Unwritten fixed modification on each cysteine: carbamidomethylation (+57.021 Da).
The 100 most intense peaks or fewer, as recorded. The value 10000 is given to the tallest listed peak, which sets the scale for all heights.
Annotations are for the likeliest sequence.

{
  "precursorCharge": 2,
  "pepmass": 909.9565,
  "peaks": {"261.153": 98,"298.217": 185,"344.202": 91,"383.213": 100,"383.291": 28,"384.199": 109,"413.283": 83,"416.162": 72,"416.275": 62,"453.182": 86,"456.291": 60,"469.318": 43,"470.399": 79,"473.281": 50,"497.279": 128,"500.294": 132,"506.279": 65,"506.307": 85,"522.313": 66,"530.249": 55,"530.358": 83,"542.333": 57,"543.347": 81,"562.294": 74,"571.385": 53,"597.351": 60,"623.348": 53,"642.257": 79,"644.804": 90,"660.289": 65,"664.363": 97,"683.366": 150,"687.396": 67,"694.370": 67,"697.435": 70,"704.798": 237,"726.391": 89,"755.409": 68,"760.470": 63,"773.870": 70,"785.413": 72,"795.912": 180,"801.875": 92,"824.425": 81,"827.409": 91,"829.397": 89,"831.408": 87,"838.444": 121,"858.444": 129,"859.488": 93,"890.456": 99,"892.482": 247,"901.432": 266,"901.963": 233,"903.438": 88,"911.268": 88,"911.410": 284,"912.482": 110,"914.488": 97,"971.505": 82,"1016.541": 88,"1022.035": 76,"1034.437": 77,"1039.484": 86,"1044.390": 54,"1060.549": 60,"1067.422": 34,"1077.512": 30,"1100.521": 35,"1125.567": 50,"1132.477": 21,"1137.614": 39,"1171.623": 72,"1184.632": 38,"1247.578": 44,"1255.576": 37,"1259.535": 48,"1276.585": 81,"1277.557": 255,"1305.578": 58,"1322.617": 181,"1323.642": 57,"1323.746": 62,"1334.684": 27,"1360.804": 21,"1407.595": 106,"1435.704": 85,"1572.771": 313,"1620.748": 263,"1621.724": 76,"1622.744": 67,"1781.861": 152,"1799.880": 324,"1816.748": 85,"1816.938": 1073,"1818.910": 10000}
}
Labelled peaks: 383.213 y3 +AHR, 1322.617 y9, 1435.704 y10 +I, 1572.771 y11 +H, 384.199 b3 +VFH, 497.279 b4 +I, 683.366 b5 +W, 1060.549 b7 +K[hydroxyisobutyryl]Y, 1305.578 y9-NH3, 901.432 precursor-NH3²⁺
Proposed peptide: VFHIWK[hydroxyisobutyryl]YDNFAHR
Reliability: very low, 35%
Alternative assignments: nothing close
Measured neutral mass: 1817.898 Da

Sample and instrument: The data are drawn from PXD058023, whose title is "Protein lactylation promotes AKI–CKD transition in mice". Sample organism: Mus musculus. Sample conditions: material: kidney. The proteins had been digested by trypsin. The instrument in this experiment was timsTOF Pro. Processing: isotope clusters collapsed and converted to charge 1; other peaks left as measured.